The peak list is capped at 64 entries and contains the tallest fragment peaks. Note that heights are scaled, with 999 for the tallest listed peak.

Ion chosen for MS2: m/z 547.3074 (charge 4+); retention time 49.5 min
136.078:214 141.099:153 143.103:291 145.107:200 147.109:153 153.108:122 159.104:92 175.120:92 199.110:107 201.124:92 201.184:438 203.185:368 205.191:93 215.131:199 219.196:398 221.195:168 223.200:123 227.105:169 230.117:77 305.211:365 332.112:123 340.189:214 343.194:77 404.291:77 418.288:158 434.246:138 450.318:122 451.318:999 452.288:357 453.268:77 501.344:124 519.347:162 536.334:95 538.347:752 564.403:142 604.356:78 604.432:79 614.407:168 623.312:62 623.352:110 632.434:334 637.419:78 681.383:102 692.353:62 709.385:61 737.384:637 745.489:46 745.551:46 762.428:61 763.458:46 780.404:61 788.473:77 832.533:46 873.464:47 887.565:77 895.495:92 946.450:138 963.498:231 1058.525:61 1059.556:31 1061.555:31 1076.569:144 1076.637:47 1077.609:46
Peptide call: [iTRAQ8plex]-FGGGNPELLTQMVSK[iTRAQ8plex]
ID confidence: firm
PTMs: an iTRAQ 8-plex tag on the N-terminus and an iTRAQ 8-plex tag on K15 | Molecular formula: C83[13C]14H160N24[15N]2O28S | Calculated monoisotopic mass: 2185.2026 Da | Mass error: -1.0 ppm | Bonds covered: 8 of 14 | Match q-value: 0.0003 | From protein: Trifunctional enzyme subunit alpha, mitochondrial (HADHA, P40939) | Order not fixed by the main ion series: P6-E7, L9-M12
Ions assigned: 305.211: whole tag, 340.189: PEL internal, 451.318: y1, 452.288: b1, 453.268: PELL internal, 538.347: y2, 623.352: b4, 637.419: y3, 737.384: b5, 946.450: b7-NH3, 963.498: b7, 1059.556: b8-NH3, 1076.569: b8

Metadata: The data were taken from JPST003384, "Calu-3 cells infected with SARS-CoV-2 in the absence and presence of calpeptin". The sample was sourced from Homo sapiens. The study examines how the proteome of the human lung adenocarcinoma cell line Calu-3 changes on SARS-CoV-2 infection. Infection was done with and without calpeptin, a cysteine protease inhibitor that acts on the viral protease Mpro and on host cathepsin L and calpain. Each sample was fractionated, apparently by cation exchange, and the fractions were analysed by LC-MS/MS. The protease used was trypsin. Instrument for these spectra: TripleTOF 5600.